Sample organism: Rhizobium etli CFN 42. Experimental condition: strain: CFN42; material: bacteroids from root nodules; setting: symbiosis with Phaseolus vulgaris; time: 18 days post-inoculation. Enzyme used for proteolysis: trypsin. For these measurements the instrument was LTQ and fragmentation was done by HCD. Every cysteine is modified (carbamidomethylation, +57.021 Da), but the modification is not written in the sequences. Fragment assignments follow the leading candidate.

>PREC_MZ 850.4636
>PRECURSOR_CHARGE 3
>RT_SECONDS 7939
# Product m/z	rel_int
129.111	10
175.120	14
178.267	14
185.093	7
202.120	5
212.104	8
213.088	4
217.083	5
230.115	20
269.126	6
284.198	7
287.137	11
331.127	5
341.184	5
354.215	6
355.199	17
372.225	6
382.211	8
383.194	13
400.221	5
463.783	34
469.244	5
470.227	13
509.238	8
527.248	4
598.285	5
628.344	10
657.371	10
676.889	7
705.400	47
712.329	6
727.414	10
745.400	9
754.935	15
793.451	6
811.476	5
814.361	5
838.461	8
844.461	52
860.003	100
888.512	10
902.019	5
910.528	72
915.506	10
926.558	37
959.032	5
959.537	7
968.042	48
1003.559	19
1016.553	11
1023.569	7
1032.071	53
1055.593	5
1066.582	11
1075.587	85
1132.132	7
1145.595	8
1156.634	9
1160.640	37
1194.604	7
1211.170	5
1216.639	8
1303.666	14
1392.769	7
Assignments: 175.120 [y1]; 657.371 [y6]; 926.558 [y8]; 463.783 [y8 2+]; 676.889 [y12 2+]; 705.400 [y13 2+]; 754.935 [y14 2+]; 811.476 [y15 2+]; 860.003 [y16 2+]; 910.528 [y17 2+]; 968.042 [y18 2+]; 1003.559 [y19 2+]; 1032.071 [y20 2+]; 1075.587 [y21 2+]; 1132.132 [y22 2+]; 1160.640 [y23 2+]; 1211.170 [y24 2+]; 230.115 [b2]; 287.137 [b3]; 400.221 [b4]; 1023.569 [y9-H2O]; 1392.769 [y13-NH3]; 902.019 [y17-NH3 2+]; 959.032 [y18-H2O 2+]; 959.537 [y18-NH3 2+]; 1066.582 [y21-H2O 2+]; 212.104 [b2-H2O]; 213.088 [b2-NH3]; 269.126 [b3-H2O]; 382.211 [b4-H2O]; 383.194 [b4-NH3]; 469.244 [b5-H2O]; 470.227 [b5-NH3]; 527.248 [b6-NH3]; 598.285 [b7-NH3]; 712.329 [b8-H2O]; 814.361 [b9-NH3]; 202.120 [a2]; 372.225 [a4]; 844.461 [p-H2O 3+]; 217.083 [int(DT)]; 331.127 [int(SGAD)]; 355.199 [int(VGPT)]
Assignment: QTGLSGADTPLVGPTIDLRPGQTVR
Estimated probability: 99%
Not ruled out: nothing close
Mods: none; Theoretical neutral mass: 2548.3609 Da; Intensity explained: 82%; Backbone bonds with an ion: 16 of 24; Taxon: Rhizobium etli; Precursor neutral mass: 2548.369 Da; Residues the ladder does not order: P14-D17, L18-R19, P20-V24